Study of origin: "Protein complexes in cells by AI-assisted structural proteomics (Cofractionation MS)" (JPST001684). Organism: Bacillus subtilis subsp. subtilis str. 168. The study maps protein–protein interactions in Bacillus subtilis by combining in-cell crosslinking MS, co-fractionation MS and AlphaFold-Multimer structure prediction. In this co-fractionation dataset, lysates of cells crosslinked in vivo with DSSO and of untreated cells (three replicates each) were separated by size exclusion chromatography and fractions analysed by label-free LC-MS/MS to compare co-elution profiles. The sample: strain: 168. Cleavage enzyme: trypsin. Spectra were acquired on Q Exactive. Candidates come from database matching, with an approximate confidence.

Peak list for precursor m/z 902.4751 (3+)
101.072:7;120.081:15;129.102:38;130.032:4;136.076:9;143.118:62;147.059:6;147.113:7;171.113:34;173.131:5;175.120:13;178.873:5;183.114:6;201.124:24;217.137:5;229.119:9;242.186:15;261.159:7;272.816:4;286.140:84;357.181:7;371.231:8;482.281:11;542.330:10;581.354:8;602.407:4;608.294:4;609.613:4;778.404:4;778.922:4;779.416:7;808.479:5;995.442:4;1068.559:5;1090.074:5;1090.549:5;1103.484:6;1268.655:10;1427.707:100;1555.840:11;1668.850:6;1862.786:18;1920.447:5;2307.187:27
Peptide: AVDLGASYFILKPFDMENLVGHIR [90%]
PTMs: none
Molecular formula: C125H193N31O34S
Theoretical neutral mass: 2704.4047 Da
Precursor mass error: -0.5 ppm
From protein: Stage 0 sporulation protein A (spo0A, P06534)
Organism: Bacillus subtilis
Observed mass: 2704.403 Da
Fragment ions: 1427.707 = y12 | 286.140 = b3 | 143.118 = a2 | 171.113 = b2 | 2307.187 = y20 | 201.124 = internal DL-CO | 242.186 = internal LK | 120.081 = F immonium | 175.120 = y1 | 482.281 = y4 | 229.119 = internal DL | 136.076 = Y immonium | 581.354 = y5 | 261.159 = internal FI | 1068.559 = y9 | 808.479 = y7 | 1090.074 = y18^2+ | 778.404 = y13^2+